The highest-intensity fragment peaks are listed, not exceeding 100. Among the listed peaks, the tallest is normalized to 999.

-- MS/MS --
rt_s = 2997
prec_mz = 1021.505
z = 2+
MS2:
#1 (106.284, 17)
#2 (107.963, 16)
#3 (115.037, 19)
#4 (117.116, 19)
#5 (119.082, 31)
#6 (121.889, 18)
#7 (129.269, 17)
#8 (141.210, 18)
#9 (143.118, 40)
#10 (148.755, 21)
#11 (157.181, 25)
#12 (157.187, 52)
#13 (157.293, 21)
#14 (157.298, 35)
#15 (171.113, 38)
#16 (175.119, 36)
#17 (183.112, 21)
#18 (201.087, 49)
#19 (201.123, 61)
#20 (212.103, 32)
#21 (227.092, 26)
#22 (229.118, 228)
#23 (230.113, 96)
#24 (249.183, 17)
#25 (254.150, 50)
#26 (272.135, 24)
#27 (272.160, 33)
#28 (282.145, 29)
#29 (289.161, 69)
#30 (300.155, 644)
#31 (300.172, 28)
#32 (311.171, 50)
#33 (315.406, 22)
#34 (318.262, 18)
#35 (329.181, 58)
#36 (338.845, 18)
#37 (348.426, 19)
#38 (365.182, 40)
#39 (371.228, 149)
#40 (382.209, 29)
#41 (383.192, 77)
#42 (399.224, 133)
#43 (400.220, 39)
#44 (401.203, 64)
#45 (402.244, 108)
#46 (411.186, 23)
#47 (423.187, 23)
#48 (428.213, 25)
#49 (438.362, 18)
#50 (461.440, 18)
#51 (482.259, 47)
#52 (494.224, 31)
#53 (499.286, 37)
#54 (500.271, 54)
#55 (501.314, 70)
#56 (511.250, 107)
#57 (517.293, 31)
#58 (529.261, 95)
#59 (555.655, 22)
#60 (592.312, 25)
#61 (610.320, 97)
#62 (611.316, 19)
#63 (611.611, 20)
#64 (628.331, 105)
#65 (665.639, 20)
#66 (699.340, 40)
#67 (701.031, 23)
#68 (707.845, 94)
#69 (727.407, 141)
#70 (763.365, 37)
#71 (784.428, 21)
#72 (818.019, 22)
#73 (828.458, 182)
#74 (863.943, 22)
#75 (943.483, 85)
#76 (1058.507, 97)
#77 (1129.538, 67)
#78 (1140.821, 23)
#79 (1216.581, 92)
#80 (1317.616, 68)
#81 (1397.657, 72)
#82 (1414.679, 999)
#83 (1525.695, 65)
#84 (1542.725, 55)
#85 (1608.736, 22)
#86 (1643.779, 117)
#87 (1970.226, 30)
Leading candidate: VEAVTQPTSADDTPEVLNR 0.99
Modifications: none
Formula: C85H140N24O34
Share of listed intensity explained: 77%
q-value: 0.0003
Order taken from the database: V1-E2, P14-E15
Fragment matches: 143.118 [int(AV-28)] | 171.113 [int(AV)] | 175.119 [y(1)] | 201.087 [int(EA)] | 201.123 [a(2)] | 212.103 [int(TQ-18)] | 229.118 [b(2)] | 230.113 [int(TQ)] | 272.135 [y(2)-17] | 272.160 [a(3)] | 282.145 [b(3)-18] | 289.161 [y(2)] | 300.155 [b(3)] | 311.171 [int(VTQ-18)] | 329.181 [int(VTQ)] | 371.228 [a(4)] | 399.224 [b(4)] | 400.220 [int(AVTQ)] | 401.203 [int(EAVT)] | 402.244 [y(3)] | 428.213 [int(TQPT)] | 482.259 [b(5)-18] | 500.271 [b(5)] | 501.314 [y(4)] | 610.320 [b(6)-18] | 628.331 [b(6)] | 707.845 [y(13)^2] | 727.407 [y(6)] | 763.365 [y(14)-17^2] | 828.458 [y(7)] | 943.483 [y(8)] | 1058.507 [y(9)] | 1129.538 [y(10)] | 1216.581 [y(11)] | 1317.616 [y(12)] | 1397.657 [y(13)-17] | 1414.679 [y(13)] | 1525.695 [y(14)-17] | 1542.725 [y(14)] | 1643.779 [y(15)]

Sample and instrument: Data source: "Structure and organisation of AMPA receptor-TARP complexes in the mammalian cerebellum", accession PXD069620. Source species: Sus scrofa domesticus. Sample details: material: cerebellar synaptosome AMPA receptor complexes; treatment: GluA4 nanobody (Nb74) pull-down. Proteins were digested with trypsin. Instrument: Q Exactive Plus, HCD.